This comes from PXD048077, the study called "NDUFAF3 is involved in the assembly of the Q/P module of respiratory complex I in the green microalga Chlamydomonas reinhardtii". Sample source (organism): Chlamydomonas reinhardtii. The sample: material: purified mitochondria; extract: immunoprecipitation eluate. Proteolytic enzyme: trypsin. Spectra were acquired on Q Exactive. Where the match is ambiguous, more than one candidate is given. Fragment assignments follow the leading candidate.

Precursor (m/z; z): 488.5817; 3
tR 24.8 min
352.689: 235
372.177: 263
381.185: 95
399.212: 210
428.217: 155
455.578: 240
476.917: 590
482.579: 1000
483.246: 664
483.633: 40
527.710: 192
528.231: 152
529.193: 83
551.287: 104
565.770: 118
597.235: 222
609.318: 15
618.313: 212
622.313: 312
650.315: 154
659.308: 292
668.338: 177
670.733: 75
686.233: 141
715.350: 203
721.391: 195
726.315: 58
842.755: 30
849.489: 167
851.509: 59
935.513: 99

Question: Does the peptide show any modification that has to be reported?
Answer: None.

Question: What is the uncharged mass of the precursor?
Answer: 1462.723 Da; that is (m/z − 1.00728) times 3.

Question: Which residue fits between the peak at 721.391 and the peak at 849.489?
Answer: The spacing of 128.098 matches lysine (K), whose residue mass is 128.095.

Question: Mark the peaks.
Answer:
  622.31 y5
  721.39 y6
  849.49 y7
  551.29 y9++
  668.34 y11++
  372.18 b6++
  659.31 b11++
  352.69 y6-NH3++
  597.24 b5-H2O
  726.32 b6-NH3
  650.32 b11-H2O++
  482.58 p-H2O+++
  381.19 internal HDK
  428.22 internal VNDV

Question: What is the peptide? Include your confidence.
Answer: QSFHDKVNDVFK
Assignment confidence: almost certain, 99%

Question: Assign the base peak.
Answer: m/z 482.579 is identified as p-H2O+++, representing the whole peptide after loss of water.

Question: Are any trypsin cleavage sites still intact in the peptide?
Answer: 1 (after K6).